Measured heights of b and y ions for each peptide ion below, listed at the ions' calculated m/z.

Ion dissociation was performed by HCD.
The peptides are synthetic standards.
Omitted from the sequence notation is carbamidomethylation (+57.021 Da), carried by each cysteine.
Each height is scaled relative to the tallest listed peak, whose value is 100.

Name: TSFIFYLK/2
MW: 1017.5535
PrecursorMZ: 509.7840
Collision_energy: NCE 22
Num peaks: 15
147.113 6 y1
189.087 53 b2
260.197 6 y2
336.155 14 b3
415.744 20 y6^2+
423.260 9 y3
449.239 6 b4
459.260 4 y7^2+
570.329 42 y4
596.308 2 b5
683.413 42 y5
759.371 1 b6
830.481 100 y6
872.455 2 b7
917.513 17 y7

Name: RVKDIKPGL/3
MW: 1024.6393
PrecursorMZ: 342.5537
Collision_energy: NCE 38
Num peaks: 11
132.102 24 y1
189.123 11 y2
250.153 17 b4^2+
256.177 49 b2
286.176 100 y3
384.272 26 b3
414.271 36 y4
499.299 83 b4
612.383 10 b5
642.382 2 y6
740.478 8 b6

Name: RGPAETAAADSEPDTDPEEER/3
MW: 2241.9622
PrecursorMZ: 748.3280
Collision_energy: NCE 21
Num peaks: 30
304.162 2 y2
330.153 2 y5^2+
342.177 2 b7^2+
377.696 7 b8^2+
413.214 8 b9^2+
470.728 11 b10^2+
511.262 2 b5
514.244 12 b11^2+
544.231 100 y9^2+
578.765 15 b12^2+
608.752 2 y10^2+
612.310 2 b6
627.291 1 b13^2+
652.268 1 y11^2+
659.299 12 y5
683.347 6 b7
735.329 2 b15^2+
754.384 9 b8
774.326 4 y6
792.842 3 b16^2+
825.421 7 b9
875.374 3 y7
940.448 9 b10
990.401 3 y8
1027.480 4 b11
1087.454 60 y9
1156.523 36 b12
1216.496 2 y10
1303.528 1 y11
1418.555 1 y12

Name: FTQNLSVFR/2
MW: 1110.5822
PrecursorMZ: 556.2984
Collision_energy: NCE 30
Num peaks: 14
175.119 19 y1
249.123 29 b2
322.187 28 y2
377.182 2 b3
421.256 23 y3
432.240 7 y7^2+
482.764 9 y8^2+
491.225 4 b4
508.288 88 y4
604.309 5 b5
621.372 38 y5
735.415 100 y6
863.473 94 y7
964.521 24 y8

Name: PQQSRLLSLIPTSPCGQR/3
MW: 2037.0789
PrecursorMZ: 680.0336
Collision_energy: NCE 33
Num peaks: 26
175.119 12 y1
226.119 7 b2
299.159 3 b5^2+
309.145 5 y5^2+
352.661 2 y6^2+
354.177 2 b3
355.701 5 b6^2+
360.199 3 y3
412.243 9 b7^2+
451.711 15 y8^2+
455.759 23 b8^2+
512.301 7 b9^2+
520.230 2 y4
597.310 2 b5
617.282 20 y5
704.314 18 y6
710.394 3 b6
805.362 16 y7
823.478 3 b7
902.415 100 y8
906.991 5 y16^2+
910.510 18 b8
971.020 2 y17^2+
1015.499 4 y9
1023.595 31 b9
1136.679 16 b10

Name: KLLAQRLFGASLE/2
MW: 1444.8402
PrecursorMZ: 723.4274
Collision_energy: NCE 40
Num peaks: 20
148.060 77 y1
242.186 29 b2
261.145 52 y2
355.270 13 b3
355.737 6 b6^2+
426.307 10 b4
549.843 16 b10^2+
554.366 6 b5
593.359 13 b11^2+
710.467 16 b6
823.551 10 b7
892.489 10 y8
970.620 10 b8
1020.547 19 y9
1027.641 10 b9
1091.584 71 y10
1098.678 13 b10
1185.710 16 b11
1204.668 100 y11
1317.753 42 y12

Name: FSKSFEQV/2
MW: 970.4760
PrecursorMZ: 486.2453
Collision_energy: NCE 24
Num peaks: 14
118.086 60 y1
235.108 40 b2
246.145 30 y2
363.203 8 b3
363.676 22 b6^2+
375.187 5 y3
427.706 87 b7^2+
450.235 8 b4
597.303 17 b5
609.288 4 y5
726.346 100 b6
737.383 46 y6
824.415 49 y7
854.404 81 b7

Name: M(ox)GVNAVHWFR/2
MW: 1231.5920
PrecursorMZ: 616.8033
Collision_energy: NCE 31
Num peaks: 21
175.119 24 y1
205.064 33 b2
304.133 48 b3
322.187 27 y2
372.701 2 y5^2+
418.175 6 b4
465.241 18 y7^2+
489.213 13 b5
508.267 39 y3
514.775 10 y8^2+
543.286 9 y9^2+
588.281 4 b6
645.326 81 y4
725.340 6 b7
744.394 43 y5
815.431 34 y6
911.419 3 b8
929.474 100 y7
1028.542 12 y8
1058.488 2 b9
1085.564 12 y9

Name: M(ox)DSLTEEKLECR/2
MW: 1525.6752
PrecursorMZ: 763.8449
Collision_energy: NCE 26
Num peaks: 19
175.119 8 y1
263.070 29 b2
335.150 31 y2
350.102 24 b3
464.192 22 y3
532.756 8 y8^2+
564.233 8 b5
577.276 33 y4
589.298 6 y9^2+
632.814 100 y10^2+
693.276 6 b6
705.371 31 y5
822.319 8 b7
834.414 31 y6
963.456 31 y7
1063.498 6 b9
1064.504 61 y8
1192.540 8 b10
1264.620 6 y10